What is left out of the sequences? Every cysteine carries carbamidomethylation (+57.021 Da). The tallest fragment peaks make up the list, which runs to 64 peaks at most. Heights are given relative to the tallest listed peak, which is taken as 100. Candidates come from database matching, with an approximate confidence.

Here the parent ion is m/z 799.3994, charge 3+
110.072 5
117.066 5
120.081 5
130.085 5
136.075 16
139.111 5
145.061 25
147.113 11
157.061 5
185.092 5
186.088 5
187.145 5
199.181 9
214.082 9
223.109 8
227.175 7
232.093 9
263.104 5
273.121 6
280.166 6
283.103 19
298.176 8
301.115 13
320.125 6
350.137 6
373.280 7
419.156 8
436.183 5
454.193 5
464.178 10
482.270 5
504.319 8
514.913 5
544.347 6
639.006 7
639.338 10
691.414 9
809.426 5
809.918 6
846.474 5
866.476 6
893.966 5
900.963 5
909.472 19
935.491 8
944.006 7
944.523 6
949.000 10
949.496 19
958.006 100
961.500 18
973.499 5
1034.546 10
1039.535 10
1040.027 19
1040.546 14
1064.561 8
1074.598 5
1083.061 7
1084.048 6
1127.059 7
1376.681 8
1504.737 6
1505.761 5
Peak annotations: 263.104 (y2), 320.125 (y3), 1376.681 (y13), 1504.737 (y14), 809.426 (y15++), 909.472 (y17++), 1083.061 (y20++), 145.061 (b2), 232.093 (b3), 900.963 (y17-NH3++), 214.082 (b3-H2O), 117.066 (a2), 120.081 (immonium F)
Interpretation: SGSTVFAEIQGVIDACIKLSGM(ox)P (about even); or SGSTVFAEIQGVIDACIKLSGMP(ox) (less likely)
Observed mass: 2395.176 Da

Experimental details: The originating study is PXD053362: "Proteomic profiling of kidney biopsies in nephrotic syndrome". The sample was obtained from Homo sapiens. Conditions of this sample: material: laser-microdissected kidney biopsy tissue (FFPE); clinical group: idiopathic nephrotic syndrome. Protease: trypsin. Acquired on Orbitrap Exploris 480 with HCD.